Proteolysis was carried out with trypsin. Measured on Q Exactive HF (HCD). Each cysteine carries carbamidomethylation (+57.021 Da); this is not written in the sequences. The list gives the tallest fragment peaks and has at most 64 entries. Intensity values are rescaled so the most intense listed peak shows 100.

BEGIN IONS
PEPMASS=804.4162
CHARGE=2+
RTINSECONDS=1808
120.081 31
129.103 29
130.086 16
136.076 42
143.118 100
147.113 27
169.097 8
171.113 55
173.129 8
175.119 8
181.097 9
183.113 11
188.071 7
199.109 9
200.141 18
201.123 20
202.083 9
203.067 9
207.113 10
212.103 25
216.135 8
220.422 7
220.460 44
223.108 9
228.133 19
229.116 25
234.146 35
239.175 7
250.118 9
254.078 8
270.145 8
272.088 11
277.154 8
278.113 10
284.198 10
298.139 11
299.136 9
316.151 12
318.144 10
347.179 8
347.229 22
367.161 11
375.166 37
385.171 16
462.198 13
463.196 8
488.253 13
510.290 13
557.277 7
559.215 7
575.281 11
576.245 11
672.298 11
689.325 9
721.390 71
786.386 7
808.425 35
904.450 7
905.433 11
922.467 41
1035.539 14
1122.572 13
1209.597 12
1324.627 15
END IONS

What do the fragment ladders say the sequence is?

The precursor at m/z 804.4162 with charge 2+ has a neutral mass of 1606.818 Da.

y ladder from the C-terminus, baseline water + proton = 19.018:
y1 147.113: +128.095 = K
y2 234.146: +87.033 = S
y3 347.229: +113.083 = L/I
y4 510.290: +163.061 = Y
y6 721.390: +211.100 = maybe N + P; order not shown
y7 808.425: +87.035 = S
y8 922.467: +114.042 = N
y9 1035.539: +113.072 = L/I
y10 1122.572: +87.033 = S
y11 1209.597: +87.025 = S
y12 1324.627: +115.030 = D
The whole peptide (MH+) lies 283.20 above the last y ion, matching unidentified residues

The b-ion series, read from the N-terminus, with a start of 1.007 (one proton):
b2 171.113: +170.106 = maybe A + V, or G + L/I; order not shown
b3 284.198: +113.085 = L/I

Putting the steps together: <170.106>LDSSLNS<211.100>YLSK. This is not a full sequence. Read L as L or I.

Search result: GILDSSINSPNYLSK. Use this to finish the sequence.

GI accounts for the 170.106 gap (calc. 170.106).
PN accounts for the 211.100 gap (calc. 211.096).
Total: 1606.820 Da calculated, 1606.818 Da from the precursor.

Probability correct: 0.99
Ions assigned:
129.103  y1-H2O
130.086  y1-NH3
136.076  imm(Y)
143.118  a2
147.113  y1
171.113  b2
173.129  SI-CO internal
183.113  SI-H2O internal
200.141  IN-CO internal
201.123  SI internal
202.083  NS internal
203.067  DS internal
212.103  PN internal
216.135  y2-H2O
228.133  IN internal
229.116  LD internal
234.146  y2
250.118  NY-CO internal
277.154  YL internal
278.113  NY internal
284.198  b3
298.139  LDS-H2O internal
299.136  NSP internal
316.151  LDS internal
347.229  y3
375.166  PNY internal
462.198  SPNY internal
488.253  PNYL internal
510.290  y4
575.281  PNYLS internal
721.390  y6
808.425  y7
904.450  y8-H2O
905.433  y8-NH3
922.467  y8
1035.539  y9
1122.572  y10
1209.597  y11
1324.627  y12